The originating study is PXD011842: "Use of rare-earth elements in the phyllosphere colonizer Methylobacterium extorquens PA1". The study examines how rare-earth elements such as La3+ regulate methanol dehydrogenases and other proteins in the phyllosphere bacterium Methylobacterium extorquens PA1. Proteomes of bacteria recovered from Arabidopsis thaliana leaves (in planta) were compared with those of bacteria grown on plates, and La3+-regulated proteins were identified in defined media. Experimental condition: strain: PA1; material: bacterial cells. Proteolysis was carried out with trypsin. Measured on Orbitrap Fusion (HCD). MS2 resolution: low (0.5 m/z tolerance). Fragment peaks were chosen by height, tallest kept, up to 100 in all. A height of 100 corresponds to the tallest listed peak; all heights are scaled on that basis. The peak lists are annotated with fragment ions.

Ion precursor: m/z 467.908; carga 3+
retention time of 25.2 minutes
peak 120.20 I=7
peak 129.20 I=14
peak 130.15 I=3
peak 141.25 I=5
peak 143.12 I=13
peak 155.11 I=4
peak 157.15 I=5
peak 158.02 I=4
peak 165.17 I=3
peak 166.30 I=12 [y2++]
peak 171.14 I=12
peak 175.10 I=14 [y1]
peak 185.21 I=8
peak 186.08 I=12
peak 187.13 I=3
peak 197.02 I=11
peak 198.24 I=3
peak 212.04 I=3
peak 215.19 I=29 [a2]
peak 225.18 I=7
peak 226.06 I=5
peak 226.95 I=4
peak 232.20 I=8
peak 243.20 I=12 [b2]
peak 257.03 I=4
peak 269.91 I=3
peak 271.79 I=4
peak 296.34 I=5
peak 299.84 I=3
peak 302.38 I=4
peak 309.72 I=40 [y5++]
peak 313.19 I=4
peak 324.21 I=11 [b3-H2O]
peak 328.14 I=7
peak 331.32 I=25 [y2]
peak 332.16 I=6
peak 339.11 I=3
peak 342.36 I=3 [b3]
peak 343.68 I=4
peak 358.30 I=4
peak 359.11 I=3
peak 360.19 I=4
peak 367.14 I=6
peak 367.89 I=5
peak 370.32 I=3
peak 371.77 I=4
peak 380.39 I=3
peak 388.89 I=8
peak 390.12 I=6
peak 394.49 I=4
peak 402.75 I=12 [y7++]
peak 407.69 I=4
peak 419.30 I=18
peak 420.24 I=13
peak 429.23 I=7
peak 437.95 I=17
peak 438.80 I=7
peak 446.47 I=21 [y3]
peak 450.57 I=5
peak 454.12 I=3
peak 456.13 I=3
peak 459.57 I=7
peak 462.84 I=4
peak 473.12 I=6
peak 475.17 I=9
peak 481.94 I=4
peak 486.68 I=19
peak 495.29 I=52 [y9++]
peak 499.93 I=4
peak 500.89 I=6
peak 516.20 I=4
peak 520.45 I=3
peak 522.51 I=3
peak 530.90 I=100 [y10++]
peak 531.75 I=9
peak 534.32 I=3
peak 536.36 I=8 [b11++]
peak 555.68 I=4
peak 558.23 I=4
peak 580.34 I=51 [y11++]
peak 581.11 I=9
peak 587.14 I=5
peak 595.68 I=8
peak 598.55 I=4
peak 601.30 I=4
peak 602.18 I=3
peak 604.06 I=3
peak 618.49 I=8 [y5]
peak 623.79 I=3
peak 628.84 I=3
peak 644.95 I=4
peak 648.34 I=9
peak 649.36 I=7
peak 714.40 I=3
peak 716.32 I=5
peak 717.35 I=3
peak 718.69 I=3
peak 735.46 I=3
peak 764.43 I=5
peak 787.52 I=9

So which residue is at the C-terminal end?
R, that is, arginine.

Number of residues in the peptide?
A total of 13 residues.

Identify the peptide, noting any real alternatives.
ELVANAADATDRR
Conf.: 99%

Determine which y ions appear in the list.
y1, y2, y3, y5, y7, y9, y10 and y11.

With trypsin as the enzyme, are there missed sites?
The chain stayed uncut after R12, which makes 1.